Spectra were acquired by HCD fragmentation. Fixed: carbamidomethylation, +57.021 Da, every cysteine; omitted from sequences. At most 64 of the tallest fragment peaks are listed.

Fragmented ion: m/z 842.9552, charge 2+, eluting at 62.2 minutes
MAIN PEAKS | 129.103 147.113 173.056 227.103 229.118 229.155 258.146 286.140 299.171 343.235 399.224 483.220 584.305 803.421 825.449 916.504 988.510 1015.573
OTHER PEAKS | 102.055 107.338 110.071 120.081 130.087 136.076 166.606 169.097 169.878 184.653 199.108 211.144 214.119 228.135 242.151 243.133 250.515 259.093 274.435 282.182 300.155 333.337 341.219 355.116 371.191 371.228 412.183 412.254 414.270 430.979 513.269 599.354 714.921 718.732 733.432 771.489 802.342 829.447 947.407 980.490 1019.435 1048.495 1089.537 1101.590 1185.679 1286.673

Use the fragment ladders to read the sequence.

Since the precursor at m/z 842.9552 has charge 2+, its neutral mass is 1683.896 Da.

y-ion ladder, read starting at the C-terminus, from H2O plus a proton (19.018):
y1 147.113: +128.095 = K
y3 343.235: +196.122 = a gap that may be P + V (this step gives no order)
y4 414.270: +71.035 = A
y6 599.354: +185.084 = a gap that may be A + N, or G + Q (this step gives no order)
y8 825.449: +226.095 = a gap that may be E + P (this step gives no order)
y9 988.510: +163.061 = Y
y10 1101.590: +113.080 = L/I
y12 1286.673: +185.083 = a gap that may be A + N, or G + Q (this step gives no order)
Interval from the last y ion to the full peptide (MH+): 398.23 = unidentified residues

The b series goes from the N-terminus, and its starting value is a proton (1.007):
b 173.056: +172.049 = a gap that may be D + G (this step gives no order)
b 286.140: +113.084 = L/I
b 399.224: +113.084 = L/I
b 513.269: +114.045 = N
b 584.305: +71.036 = A

These singly charged ions give only part of the sequence: <172.049>LLNALY<226.095><185.084>A<196.122>K. Read L as L or I.

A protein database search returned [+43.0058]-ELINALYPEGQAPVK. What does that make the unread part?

[+43.0058]-E accounts for the 172.049 gap (calc. 172.048).
PE accounts for the 226.095 gap (calc. 226.095).
GQ accounts for the 185.084 gap (calc. 185.080).
PV accounts for the 196.122 gap (calc. 196.121).
Peptide mass: 1683.883 Da (calculated).

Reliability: 99%
What each peak is:
825.449 → y8
286.140 → b2
173.056 → b1
229.155 → y2-NH3
584.305 → b5
399.224 → b3
129.103 → y1-H2O
988.510 → y9
483.220 → internal-PEGQA
299.171 → internal-INA
343.235 → y3
147.113 → y1
258.146 → a2
227.103 → internal-PE
136.076 → immonium Y
199.108 → internal-PE-CO
341.219 → internal-LIN
414.270 → y4
412.183 → internal-PEGQ
169.097 → internal-AP
513.269 → b4
1101.590 → y10
599.354 → y6
228.135 → internal-IN
371.228 → a3
130.087 → y1-NH3
1286.673 → y12
412.254 → internal-LINA
102.055 → immonium E